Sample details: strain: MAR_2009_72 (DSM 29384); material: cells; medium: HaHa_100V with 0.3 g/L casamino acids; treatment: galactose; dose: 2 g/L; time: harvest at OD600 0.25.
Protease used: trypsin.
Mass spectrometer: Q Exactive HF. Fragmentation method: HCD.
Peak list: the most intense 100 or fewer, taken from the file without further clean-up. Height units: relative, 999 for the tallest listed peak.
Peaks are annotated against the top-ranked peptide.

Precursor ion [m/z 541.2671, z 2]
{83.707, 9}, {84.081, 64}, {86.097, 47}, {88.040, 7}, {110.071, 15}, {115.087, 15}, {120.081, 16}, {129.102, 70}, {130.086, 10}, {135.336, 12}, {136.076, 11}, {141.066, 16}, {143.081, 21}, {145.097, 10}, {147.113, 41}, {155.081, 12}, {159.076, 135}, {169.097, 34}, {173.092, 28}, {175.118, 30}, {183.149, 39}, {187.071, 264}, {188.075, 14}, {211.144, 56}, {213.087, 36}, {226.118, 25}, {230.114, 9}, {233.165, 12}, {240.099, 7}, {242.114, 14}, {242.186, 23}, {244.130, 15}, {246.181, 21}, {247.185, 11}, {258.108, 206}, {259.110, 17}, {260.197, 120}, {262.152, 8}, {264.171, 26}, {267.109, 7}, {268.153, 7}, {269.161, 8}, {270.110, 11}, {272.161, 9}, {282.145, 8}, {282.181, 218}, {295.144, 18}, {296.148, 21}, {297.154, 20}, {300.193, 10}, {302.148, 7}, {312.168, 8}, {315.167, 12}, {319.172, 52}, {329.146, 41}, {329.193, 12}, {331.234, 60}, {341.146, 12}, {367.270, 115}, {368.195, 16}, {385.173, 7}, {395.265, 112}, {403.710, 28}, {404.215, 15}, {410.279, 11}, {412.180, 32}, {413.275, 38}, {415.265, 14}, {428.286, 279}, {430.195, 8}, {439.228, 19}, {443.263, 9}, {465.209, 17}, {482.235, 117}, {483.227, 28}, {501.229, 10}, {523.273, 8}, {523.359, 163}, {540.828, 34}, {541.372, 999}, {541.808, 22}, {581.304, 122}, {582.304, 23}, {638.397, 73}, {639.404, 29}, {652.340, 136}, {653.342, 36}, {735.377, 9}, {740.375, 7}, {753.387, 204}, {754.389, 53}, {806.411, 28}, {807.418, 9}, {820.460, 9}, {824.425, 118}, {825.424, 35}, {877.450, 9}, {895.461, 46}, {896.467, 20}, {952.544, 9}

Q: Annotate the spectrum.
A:
88.040 → a1
115.087 → internal AA-CO
136.076 → immonium Y
143.081 → internal AA
145.097 → internal AT-CO
155.081 → internal AT-H2O
159.076 → a2
173.092 → internal AT
175.118 → y1
187.071 → b2
188.075 → b2 13C
226.118 → internal AAT-H2O
230.114 → a3
240.099 → b3-H2O
244.130 → internal AAT
258.108 → b3
259.110 → b3 13C
262.152 → y2
272.161 → internal TAV
302.148 → y3-NH3
315.167 → internal AAAT
319.172 → y3
329.146 → b4
368.195 → y7-H2O^2+
403.710 → y8-H2O^2+
404.215 → y8-H2O^2+ 13C
412.180 → b5-H2O
430.195 → b5
439.228 → y9-H2O^2+
465.209 → y4-NH3
482.235 → y4
501.229 → b6
581.304 → y5
582.304 → y5 13C
652.340 → y6
653.342 → y6 13C
735.377 → y7-H2O
753.387 → y7
754.389 → y7 13C
806.411 → y8-H2O
807.418 → y8-H2O 13C
824.425 → y8
825.424 → y8 13C
877.450 → y9-H2O
895.461 → y9
896.467 → y9 13C

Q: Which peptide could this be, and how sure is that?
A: DAAATAVYGSR
Conf.: 99%
Alternative assignments: -

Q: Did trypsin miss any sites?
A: Zero.

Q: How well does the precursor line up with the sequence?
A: Theoretical m/z = 541.2673, thus error = -0.3 ppm.